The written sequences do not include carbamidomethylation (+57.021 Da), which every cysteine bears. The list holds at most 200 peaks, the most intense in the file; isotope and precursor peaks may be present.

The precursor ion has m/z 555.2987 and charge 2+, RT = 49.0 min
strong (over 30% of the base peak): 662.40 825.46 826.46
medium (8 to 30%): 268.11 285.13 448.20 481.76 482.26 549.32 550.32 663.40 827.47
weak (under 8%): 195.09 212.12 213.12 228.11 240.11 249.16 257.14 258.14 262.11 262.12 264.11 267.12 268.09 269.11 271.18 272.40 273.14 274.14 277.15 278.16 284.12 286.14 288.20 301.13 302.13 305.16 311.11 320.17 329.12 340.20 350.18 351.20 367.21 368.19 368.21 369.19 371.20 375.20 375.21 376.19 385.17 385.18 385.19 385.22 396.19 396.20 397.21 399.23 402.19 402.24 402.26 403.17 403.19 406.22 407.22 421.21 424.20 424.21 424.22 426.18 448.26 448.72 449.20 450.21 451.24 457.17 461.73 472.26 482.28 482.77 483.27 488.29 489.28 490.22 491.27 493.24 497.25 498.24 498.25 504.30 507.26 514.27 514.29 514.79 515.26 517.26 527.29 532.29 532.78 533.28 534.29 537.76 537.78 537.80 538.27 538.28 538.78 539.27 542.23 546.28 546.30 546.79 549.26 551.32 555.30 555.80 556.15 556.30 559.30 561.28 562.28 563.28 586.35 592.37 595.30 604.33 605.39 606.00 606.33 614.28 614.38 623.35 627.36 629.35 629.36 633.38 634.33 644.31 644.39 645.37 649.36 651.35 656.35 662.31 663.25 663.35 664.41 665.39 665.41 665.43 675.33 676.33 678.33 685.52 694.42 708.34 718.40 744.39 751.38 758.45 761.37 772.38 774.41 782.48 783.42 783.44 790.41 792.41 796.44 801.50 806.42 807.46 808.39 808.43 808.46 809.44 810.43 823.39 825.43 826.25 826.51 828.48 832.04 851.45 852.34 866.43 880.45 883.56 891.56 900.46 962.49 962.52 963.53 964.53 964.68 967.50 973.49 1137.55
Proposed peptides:
#1 FHYIFNLR (65%)
#2 FHYLFNLR (35%)
Mass alone cannot separate the I and L versions.
Observed mass: 1108.583 Da
Peak assignments (best match): a2 257.14, b2-H2O 267.12, y2-NH3 271.18, internal HY-CO 273.14, internal HY-CO 13C 274.14, b2 285.13, b2 13C 286.14, internal HY 301.13, y3-NH3 385.22, y3 402.24, internal YIF 424.22, b3 448.20, b3 13C 449.20, b3 13C2 450.21, y7 2+ 481.76, y7 2+ 13C 482.26, y7 2+ 13C2 482.77, y7 2+ 13C3 483.27, y4-NH3 532.29, a4 533.28, a4 13C 534.29, prec-NH3 2+ 546.79, y4 549.32, y4 13C 550.32, y4 13C2 551.32, prec 2+ 555.30, b4 561.28, b4 13C 562.28, y5-NH3 645.37, y5 662.40, y5 13C 663.40, y5 13C2 664.41, y5 13C3 665.41, b5 708.34, y6-NH3 808.43, y6-NH3 13C 809.44, y6 825.46, y6 13C 826.46, y6 13C2 827.47, y6 13C3 828.48, y7 962.52, y7 13C 963.53, y7 13C2 964.53

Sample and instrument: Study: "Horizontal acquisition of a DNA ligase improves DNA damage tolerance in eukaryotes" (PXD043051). The sample was prepared from Adineta vaga. Sample conditions: material: whole animal soluble protein extract. Enzymatic digestion was performed using trypsin. The instrument in this experiment was timsTOF Pro.